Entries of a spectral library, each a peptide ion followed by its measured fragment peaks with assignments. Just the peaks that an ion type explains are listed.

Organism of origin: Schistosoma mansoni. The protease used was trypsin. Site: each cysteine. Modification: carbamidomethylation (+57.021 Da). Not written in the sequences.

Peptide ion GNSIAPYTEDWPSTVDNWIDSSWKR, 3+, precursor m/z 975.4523
201.121 3 int(SI)
233.129 9 int(PY-CO)
241.093 19 b3-H2O
242.077 2 b3-NH3
259.104 14 b3
261.123 7 int(PY)
274.120 2 int(SW)
344.160 4 int(PYT-H2O)
344.194 2 a4
346.124 6 int(TED)
354.177 7 b4-H2O
355.162 2 b4-NH3
362.170 5 int(PYT)
372.188 2 b4
425.213 4 b5-H2O
426.196 3 b5-NH3
491.213 5 int(PYTE)
500.235 3 int(PSTVD)
576.328 3 y4
606.241 19 int(PYTED)
663.358 25 y5
778.384 15 y6
792.319 9 int(PYTEDW)
891.468 14 y7
1077.550 7 y8
1111.508 1 y18++
1174.558 2 y9-NH3
1191.590 25 y9
1289.584 2 y10-NH3
1306.617 22 y10
1405.694 6 y11
1506.736 5 y12
1593.763 13 y13
1672.800 6 y14-H2O
1690.816 100 y14
1876.897 24 y15
1991.916 6 y16
2120.958 2 y17
2482.132 10 y20
Conf.: 99%

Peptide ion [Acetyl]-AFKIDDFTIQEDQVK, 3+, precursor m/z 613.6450
129.102 66 y1-H2O
130.086 16 y1-NH3
147.113 21 y1
187.144 22 int(TI-CO)
200.140 2 int(QV-CO)
215.139 7 int(TI)
228.135 3 int(QV)
242.150 7 int(IQ)
244.093 20 int(DQ)
246.181 14 y2
258.109 3 int(QE)
261.124 3 b2
276.170 14 int(FK)
344.145 2 int(IDD)
355.124 14 int(QED-H2O)
356.230 9 y3-H2O
357.212 18 y3-NH3
364.681 3 y6-H2O++
373.135 25 int(QED)
374.240 10 y3
389.219 4 b3
472.204 5 int(EDQV)
472.244 5 y4-NH3
479.179 3 int(DDFT)
484.292 7 b4-H2O
489.266 28 y4
501.195 7 int(QEDQ)
502.302 17 b4
504.283 3 int(FKID)
600.302 11 b5-NH3
617.329 26 b5
618.308 62 y5
728.357 28 y6-H2O
729.343 90 y6-NH3
732.356 71 b6
746.367 100 y6
851.434 4 a7
859.452 39 y7
879.428 11 b7
960.499 5 y8
962.460 28 b8-H2O
980.473 5 b8
Conf.: 99%